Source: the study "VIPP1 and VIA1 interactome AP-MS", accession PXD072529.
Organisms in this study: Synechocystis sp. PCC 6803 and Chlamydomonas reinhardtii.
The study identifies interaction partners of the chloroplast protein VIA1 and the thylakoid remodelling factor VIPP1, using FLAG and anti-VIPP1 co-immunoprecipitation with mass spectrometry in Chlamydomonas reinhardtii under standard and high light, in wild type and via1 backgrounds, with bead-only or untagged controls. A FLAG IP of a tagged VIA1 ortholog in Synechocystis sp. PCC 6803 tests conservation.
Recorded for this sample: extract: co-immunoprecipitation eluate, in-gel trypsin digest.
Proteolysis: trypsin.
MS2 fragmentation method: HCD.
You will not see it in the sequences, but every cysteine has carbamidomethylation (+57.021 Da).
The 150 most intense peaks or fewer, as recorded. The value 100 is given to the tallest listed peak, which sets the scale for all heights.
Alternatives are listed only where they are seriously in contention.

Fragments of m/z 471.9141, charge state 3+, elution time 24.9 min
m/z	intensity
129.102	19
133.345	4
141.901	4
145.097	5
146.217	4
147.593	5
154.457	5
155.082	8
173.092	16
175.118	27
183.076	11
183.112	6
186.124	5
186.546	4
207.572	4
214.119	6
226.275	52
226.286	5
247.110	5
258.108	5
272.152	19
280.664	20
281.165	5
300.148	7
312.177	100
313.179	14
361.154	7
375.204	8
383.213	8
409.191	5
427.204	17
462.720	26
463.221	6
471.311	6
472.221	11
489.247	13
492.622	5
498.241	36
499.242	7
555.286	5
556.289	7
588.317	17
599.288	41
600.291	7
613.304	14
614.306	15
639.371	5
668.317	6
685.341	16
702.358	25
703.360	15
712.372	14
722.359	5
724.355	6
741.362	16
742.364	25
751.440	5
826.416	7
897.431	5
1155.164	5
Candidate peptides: {"KVM(ox)NVNLTADHR": 0.99}
Modifications: oxidation on M3
Chemical formula: C58H100N20O19S
Error: +0.7 ppm
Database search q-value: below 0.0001
Precursor neutral mass: 1412.720 Da
Residues whose order the peaks leave open: K1-M3
Fragment annotation:
int. TA-CO	145.097
int. TA-H2O	155.082
int. TA	173.092
y1	175.118
int. NV-CO	186.124
int. NV	214.119
int. VM(ox)	247.110
y5++	300.148
y2	312.177
y2 13C	313.179
int. VM(ox)N	361.154
b3	375.204
y3-H2O	409.191
y3	427.204
b4	489.247
y4	498.241
y4 13C	499.242
b5	588.317
y5	599.288
y5 13C	600.291
b6	702.358
b6 13C	703.360
y6	712.372
b7-CH4SO	751.440
y7	826.416